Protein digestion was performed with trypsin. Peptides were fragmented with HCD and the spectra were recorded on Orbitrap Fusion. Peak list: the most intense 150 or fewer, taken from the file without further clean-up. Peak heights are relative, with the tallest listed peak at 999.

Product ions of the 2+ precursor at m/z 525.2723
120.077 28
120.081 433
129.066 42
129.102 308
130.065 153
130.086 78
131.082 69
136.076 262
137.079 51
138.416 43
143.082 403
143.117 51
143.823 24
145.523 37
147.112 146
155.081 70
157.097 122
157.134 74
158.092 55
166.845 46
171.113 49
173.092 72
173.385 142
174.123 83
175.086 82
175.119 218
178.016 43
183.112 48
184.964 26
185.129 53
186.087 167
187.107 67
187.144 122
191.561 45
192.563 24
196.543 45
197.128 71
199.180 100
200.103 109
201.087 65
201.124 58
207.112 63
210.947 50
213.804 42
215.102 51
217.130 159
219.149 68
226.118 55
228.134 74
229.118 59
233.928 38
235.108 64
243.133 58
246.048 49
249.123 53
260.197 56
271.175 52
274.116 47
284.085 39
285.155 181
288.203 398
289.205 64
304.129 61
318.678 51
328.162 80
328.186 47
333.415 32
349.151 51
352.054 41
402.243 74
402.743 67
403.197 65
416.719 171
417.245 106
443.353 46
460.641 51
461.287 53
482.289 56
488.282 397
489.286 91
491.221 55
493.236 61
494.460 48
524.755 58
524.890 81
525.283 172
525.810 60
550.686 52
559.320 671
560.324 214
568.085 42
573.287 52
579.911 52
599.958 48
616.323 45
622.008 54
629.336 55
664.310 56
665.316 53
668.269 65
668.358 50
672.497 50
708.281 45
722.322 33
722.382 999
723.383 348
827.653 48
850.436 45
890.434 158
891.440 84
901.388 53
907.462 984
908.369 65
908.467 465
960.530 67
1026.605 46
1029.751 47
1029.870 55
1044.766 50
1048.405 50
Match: [+43.0058]-VGQYAAEIR [90%]
Mods: carbamylation on the N-terminus | Calculated mass: 1048.5302 Da | Precursor error: -0.1 ppm | Residues the ladder does not order: none
Peak identities: 136.076 imm(Y) | 137.079 imm(Y) 13C | 143.082 b1 | 158.092 y1-NH3 | 173.092 int(AE-CO) | 175.119 y1 | 186.087 int(GQ) | 200.103 b2 | 201.087 int(AE) | 207.112 int(YA-CO) | 235.108 int(YA) | 243.133 int(EI) | 271.175 y2-NH3 | 288.203 y2 | 289.205 y2 13C | 328.162 b3 | 349.151 int(GQY) | 416.719 y7-H2O^2+ | 417.245 y3 | 488.282 y4 | 489.286 y4 13C | 491.221 b4 | 559.320 y5 | 560.324 y5 13C | 722.382 y6 | 723.383 y6 13C | 850.436 y7 | 890.434 y8-NH3 | 891.440 y8-NH3 13C | 907.462 y8 | 908.467 y8 13C